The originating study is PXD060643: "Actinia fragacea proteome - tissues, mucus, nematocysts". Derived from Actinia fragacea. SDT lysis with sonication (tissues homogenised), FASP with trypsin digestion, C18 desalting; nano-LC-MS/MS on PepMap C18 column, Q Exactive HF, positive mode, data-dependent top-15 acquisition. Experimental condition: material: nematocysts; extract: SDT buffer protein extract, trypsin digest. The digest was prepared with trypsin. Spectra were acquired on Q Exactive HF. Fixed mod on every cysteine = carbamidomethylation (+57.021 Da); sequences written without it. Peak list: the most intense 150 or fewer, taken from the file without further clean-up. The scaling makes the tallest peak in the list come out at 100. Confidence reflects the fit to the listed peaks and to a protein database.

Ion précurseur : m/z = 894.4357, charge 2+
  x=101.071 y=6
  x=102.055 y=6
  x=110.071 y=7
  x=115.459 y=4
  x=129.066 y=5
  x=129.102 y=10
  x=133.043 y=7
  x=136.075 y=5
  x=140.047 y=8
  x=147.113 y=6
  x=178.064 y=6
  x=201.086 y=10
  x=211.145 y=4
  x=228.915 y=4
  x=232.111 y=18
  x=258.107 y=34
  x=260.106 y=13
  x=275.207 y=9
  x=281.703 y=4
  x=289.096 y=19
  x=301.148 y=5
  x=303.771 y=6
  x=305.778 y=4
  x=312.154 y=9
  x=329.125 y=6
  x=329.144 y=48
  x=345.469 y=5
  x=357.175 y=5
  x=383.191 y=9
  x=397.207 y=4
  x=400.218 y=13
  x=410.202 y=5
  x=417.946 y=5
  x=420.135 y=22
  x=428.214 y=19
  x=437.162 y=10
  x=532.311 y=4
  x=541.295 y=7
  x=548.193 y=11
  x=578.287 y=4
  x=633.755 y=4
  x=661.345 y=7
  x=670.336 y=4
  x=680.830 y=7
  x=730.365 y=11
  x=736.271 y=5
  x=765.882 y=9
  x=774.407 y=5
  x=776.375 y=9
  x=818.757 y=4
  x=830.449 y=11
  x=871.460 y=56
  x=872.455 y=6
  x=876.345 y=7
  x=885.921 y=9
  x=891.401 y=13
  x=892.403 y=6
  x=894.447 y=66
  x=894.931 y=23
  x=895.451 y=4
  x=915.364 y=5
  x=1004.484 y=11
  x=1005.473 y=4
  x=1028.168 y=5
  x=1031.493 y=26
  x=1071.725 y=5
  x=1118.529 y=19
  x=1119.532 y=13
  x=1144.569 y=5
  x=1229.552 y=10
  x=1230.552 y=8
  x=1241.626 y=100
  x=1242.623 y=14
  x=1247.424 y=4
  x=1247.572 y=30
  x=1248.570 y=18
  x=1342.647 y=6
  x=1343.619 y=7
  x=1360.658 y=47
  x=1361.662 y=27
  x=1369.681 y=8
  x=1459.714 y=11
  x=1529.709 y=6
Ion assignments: 147.113 [y1 +K], 275.207 [y2 +K], 532.311 [y4 +QE], 661.345 [y5 +E], 776.375 [y6 +D], 891.401 [y7 +D], 1004.484 [y8 +L], 1118.529 [y9 +N], 1247.572 [y10 +E], 1360.658 [y11 +L], 680.830 [y11++], 1459.714 [y12 +V], 730.365 [y12++], 765.882 [y13++ +A], 129.066 [b2 +AG], 258.107 [b3 +E], 329.144 [b4 +A], 428.214 [b5 +V], 541.295 [b6 +L], 670.336 [b7 +E], 129.102 [y1-H2O], 1229.552 [y10-H2O], 1342.647 [y11-H2O], 1343.619 [y11-NH3], 410.202 [b5-H2O], 101.071 [a2], 301.148 [a4], 400.218 [a5], 885.921 [parent-NH3++], 201.086 [int EA], 357.175 [int LEN], 102.055 [Imm-E], 892.403 [y7 isotope], 1119.532 [y9 isotope], 1230.552 [y10-H2O isotope], 1248.570 [y10 isotope], 1361.662 [y11 isotope]
Ranked matches:
#1 AGEAVLENLDDEQEKK - secure, 99%
Formula: C74H122N20O31
Precursor mass error: -0.9 ppm
Bond coverage: 13 of 15
Source protein: Nesprin-1-like (LOC116308019, A0A6P8J3K3)
Stretches of unproven order: A1-G2, Q13-E14